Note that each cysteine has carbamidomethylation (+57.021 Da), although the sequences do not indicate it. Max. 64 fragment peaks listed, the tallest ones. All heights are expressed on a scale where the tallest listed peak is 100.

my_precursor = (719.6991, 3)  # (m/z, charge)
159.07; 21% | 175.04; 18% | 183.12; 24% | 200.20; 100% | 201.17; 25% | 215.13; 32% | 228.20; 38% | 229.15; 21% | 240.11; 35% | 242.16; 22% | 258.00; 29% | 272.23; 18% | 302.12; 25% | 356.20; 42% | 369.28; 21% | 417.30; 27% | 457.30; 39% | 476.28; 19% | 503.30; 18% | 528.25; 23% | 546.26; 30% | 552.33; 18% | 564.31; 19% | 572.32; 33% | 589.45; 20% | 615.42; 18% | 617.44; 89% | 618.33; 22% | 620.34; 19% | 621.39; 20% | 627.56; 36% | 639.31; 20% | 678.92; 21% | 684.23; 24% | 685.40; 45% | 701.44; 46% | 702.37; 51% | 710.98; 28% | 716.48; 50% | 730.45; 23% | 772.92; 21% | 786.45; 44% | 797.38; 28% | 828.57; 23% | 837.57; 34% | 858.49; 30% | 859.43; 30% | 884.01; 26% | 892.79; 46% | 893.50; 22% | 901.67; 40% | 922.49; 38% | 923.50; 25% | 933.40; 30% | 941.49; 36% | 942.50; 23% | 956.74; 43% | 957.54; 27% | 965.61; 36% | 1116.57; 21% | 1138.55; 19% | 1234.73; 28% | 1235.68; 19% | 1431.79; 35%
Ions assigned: y1 +R = 175.04, y4 +GGK = 417.30, y5 +E = 546.26, y6 +A = 617.44, y7 +I = 730.45, y8 +Q = 858.49, y10 +T[+27.9949]E = 1116.57, y11(2+) +L = 615.42, y13 +SD = 1431.79, y13(2+) = 716.48, y14(2+) +I = 772.92, y15(2+) +E = 837.57, y16(2+) +Q = 901.67, y17(2+) +Q = 965.61, b2 +NL = 228.20, b3 +Q = 356.20, y5-H2O = 528.25, y15-H2O(2+) = 828.57, b14-H2O(2+) = 797.38, a2 = 200.20, y6 M+1 = 618.33
Proposed sequence: NLQQEISDLT[+27.9949]EQIAEGGKR (prob. 0.85); none of these (prob. 0.15)
PTMs: formylation on T10 | Formula: C89H149N27O35 | Calculated mass: 2156.0709 Da | Error: +2.1 ppm | Share of listed intensity explained: 38% | Bond coverage: 13 of 18 | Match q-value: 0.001 | Precursor neutral mass: 2156.075 Da | Order not shown by the fragments: N1-L2, S7-D8, T10-E11, G16-K18

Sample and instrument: Sample source (organism): Homo sapiens. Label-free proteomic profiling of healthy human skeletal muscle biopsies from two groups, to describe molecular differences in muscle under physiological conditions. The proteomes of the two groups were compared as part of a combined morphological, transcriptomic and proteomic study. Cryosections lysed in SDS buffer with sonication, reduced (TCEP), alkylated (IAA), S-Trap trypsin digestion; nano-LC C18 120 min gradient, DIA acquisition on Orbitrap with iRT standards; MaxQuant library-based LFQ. Enzymatic digestion was performed using trypsin. Fragmentation was carried out by HCD, with Orbitrap Fusion Lumos as the instrument. Fragment tolerance: 0.5 m/z.